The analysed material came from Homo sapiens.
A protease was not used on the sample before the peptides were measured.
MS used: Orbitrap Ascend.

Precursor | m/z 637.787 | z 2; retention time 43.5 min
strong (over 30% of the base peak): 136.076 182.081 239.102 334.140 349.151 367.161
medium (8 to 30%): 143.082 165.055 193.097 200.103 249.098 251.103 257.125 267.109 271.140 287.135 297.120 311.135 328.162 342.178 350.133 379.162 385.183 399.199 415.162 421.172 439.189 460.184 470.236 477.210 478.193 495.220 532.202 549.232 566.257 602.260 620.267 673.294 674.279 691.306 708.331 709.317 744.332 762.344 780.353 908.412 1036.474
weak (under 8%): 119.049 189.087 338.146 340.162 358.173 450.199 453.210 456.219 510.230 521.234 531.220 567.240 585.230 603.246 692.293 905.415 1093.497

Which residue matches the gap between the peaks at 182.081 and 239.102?
Gap of 57.021 observed, consistent with residue mass 57.021 for glycine (G).

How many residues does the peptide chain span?
The peptide is 12 residues long.

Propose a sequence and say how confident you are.
STYSQAAAQQGY
Estimated confidence: 99%

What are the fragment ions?
y1 182.081 | y2 239.102 | y3 367.161 | y4 495.220 | y5 566.257 | y7 708.331 | b2 189.087 | b5 567.240 | b7 709.317 | b8 780.353 | b9 908.412 | b10 1036.474 | b11 1093.497 | y3-H2O 349.151 | y3-NH3 350.133 | y4-H2O 477.210 | y4-NH3 478.193 | y9-H2O 905.415 | b3-H2O 334.140 | b4-H2O 421.172 | b5-H2O 549.232 | b6-H2O 620.267 | b7-H2O 691.306 | b7-NH3 692.293 | b8-H2O 762.344 | AA internal 143.082 | QA internal 200.103 | YS internal 251.103 | QQ internal 257.125 | QAA internal 271.140 | SQA internal 287.135 | AQQ internal 328.162 | QAAA internal 342.178 | SQAA internal 358.173 | YSQ internal 379.162 | AQQG internal 385.183 | AAQQ internal 399.199 | YSQA internal 450.199 | immonium Y 136.076

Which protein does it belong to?
RNA-binding protein EWS (EWSR1, Q01844), residues 7 to 18.

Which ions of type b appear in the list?
b2, b5, b7, b8, b9, b10 and b11.

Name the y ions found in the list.
y1, y2, y3, y4, y5 and y7.

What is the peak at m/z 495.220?
The peak at m/z 495.220 is assigned to y4, which represents the last 4 residues (QQGY), charge 1+.